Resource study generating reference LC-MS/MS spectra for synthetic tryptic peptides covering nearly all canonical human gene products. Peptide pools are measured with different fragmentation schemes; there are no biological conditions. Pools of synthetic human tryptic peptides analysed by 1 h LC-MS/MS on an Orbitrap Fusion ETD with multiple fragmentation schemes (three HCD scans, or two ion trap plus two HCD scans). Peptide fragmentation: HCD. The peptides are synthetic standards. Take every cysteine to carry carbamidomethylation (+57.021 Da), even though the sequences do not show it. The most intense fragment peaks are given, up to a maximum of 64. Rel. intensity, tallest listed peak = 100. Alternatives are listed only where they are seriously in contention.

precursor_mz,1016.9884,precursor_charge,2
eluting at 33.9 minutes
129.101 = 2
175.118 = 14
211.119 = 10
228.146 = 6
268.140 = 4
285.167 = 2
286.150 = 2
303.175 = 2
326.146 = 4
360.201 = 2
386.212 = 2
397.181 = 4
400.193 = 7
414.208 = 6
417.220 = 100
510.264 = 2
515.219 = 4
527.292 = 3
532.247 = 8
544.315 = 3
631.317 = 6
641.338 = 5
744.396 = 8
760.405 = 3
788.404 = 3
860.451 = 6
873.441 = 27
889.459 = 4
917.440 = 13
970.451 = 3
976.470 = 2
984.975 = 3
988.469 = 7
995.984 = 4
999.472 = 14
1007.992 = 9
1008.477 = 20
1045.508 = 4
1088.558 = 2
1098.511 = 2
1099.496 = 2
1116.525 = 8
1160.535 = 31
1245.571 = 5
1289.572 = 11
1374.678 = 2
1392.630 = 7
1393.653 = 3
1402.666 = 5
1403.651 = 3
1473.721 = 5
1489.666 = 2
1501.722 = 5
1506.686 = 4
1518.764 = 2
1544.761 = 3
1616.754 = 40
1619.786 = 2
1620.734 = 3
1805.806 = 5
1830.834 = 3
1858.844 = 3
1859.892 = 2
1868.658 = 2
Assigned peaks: y1 (175.118), y2 (303.175), y3 (360.201), y4 (417.220), y5 (532.247), y6 (631.317), y7 (744.396), y8 (873.441), y9 (988.469), y10 (1116.525), y11 (1245.571), y12 (1392.630), y13 (1506.686), y14 (1619.786), y16 (1805.806), b2 (228.146), b3 (285.167), b4 (414.208), b5 (527.292), b6 (641.338), b7 (788.404), b8 (917.440), b9 (1045.508), b10 (1160.535), b11 (1289.572), b12 (1402.666), b13 (1501.722), b14 (1616.754), b17 (1858.844), y2-NH3 (286.150), y4-NH3 (400.193), y5-NH3 (515.219), y9-H2O (970.451), y10-H2O (1098.511), y10-NH3 (1099.496), y13-NH3 (1489.666), b2-NH3 (211.119), b3-NH3 (268.140), b4-NH3 (397.181), b5-NH3 (510.264), a4 (386.212), a7 (760.405), prec-H2O++ (1007.992), prec-NH3++ (1008.477)
Best candidate: ARGELNFEQDELVDGGQR - confident
Modified residues: none
Intensity explained: 86%
Bond coverage: 16 of 17
Observed mass: 2031.962 Da
Residues whose order the peaks leave open: A1-R2